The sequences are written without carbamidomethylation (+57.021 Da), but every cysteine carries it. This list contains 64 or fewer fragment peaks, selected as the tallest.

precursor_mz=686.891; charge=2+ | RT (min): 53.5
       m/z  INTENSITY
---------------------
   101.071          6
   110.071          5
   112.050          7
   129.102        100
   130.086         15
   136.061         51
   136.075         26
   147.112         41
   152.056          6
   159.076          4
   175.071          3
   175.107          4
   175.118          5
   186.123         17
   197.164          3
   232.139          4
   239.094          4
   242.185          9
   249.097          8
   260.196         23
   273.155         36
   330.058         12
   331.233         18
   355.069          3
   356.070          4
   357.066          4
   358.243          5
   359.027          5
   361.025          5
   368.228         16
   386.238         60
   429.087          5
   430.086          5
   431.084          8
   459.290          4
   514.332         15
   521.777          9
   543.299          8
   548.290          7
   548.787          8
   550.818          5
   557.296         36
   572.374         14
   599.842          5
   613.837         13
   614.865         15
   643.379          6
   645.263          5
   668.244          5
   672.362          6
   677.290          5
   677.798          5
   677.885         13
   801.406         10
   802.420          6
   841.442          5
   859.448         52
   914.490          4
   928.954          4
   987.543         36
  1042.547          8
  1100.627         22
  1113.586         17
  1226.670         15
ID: SGKLKGDDLQAIK (99%)
Modifications: none | Formula: C59H105N17O20 | Monoisotopic mass: 1371.7722 Da | Matched intensity: 75% | Bond coverage: 11 of 12 | Stretches of unproven order: none
Fragment annotation:
147.112: y1
260.196: y2
331.233: y3
459.290: y4
572.374: y5
802.420: y7
859.448: y8
987.543: y9
1100.627: y10
550.818: y10++
614.865: y11++
643.379: y12++
273.155: b3
386.238: b4
514.332: b5
801.406: b8
914.490: b9
1042.547: b10
521.777: b10++
1113.586: b11
557.296: b11++
1226.670: b12
613.837: b12++
129.102: y1-H2O
130.086: y1-NH3
242.185: y2-H2O
841.442: y8-H2O
368.228: b4-H2O
548.290: b11-H2O++
548.787: b11-NH3++
358.243: a4
677.885: precursor-H2O++
186.123: int GK
101.071: Imm-Q

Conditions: The sample was prepared from Homo sapiens. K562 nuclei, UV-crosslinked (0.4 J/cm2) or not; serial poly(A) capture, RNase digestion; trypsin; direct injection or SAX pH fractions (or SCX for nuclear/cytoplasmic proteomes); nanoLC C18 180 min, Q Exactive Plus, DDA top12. The sample: strain: K562; material: nuclei; treatment: UV crosslinking; dose: 0.4 J/cm2 UVC; extract: serial poly(A) RNA interactome capture; method: nanoLC-MS/MS Q Exactive Plus, data-dependent; fraction: strong anion exchange pH 11. Digestion of the proteins employed trypsin. Note that fragmentation was by HCD.